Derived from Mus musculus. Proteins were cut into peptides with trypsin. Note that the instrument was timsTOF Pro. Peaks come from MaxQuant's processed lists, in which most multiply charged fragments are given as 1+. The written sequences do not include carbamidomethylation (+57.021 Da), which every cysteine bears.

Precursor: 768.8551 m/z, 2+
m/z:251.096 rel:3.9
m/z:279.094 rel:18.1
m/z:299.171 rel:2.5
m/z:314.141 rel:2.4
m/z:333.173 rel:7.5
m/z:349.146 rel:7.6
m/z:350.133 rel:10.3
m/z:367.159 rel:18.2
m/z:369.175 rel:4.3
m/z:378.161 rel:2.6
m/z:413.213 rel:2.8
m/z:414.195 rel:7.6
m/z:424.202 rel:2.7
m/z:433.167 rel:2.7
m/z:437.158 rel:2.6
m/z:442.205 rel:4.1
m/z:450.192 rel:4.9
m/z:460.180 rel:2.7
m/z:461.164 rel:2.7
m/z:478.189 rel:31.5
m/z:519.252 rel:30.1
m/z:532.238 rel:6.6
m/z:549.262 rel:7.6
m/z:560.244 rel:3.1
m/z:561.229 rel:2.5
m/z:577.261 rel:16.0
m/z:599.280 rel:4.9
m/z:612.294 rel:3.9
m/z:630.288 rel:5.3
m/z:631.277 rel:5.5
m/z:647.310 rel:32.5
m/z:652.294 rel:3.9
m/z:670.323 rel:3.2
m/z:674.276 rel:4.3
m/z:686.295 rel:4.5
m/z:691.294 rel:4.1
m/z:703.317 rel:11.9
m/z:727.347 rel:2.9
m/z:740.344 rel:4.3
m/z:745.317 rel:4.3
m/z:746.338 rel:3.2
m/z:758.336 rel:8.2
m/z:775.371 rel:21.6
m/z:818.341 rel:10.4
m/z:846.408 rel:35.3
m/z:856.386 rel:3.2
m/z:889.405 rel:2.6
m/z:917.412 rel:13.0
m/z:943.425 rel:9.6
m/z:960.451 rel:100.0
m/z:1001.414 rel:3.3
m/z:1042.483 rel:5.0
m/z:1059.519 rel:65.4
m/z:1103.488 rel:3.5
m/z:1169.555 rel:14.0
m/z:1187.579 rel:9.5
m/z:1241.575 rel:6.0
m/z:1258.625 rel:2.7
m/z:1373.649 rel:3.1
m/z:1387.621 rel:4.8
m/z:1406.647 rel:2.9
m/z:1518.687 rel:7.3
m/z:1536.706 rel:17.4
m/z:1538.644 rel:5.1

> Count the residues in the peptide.
Residue count: 13.

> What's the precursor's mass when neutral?
1535.696 Da, obtained as 2 × (m/z − 1.00728).

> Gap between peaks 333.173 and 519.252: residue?
Taking the difference yields 186.079, in agreement with tryptophan (W), residue mass 186.079.

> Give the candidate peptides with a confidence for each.
YDAQVNAQQWADK
Est. probability: 0.99

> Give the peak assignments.
b2 279.09
int. AQV 299.17
y3 333.17
b3 350.13
int. AQVN 413.21
int. DAQV 414.20
int. NAQQ 442.21
b4-H2O 460.18
b4-NH3 461.16
b4 478.19
y4 519.25
a5 549.26
b5-NH3 560.24
b5 577.26
y5-NH3 630.29
y5 647.31
b6-NH3 674.28
b6 691.29
b7-NH3 745.32
y6-NH3 758.34
y6 775.37
y7 846.41
y8-NH3 943.43
y8 960.45
b9-NH3 1001.41
y9-NH3 1042.48
y9 1059.52
y10-H2O 1169.56
y10 1187.58
y11-NH3 1241.58
y11 1258.63
y12 1373.65
p 1536.71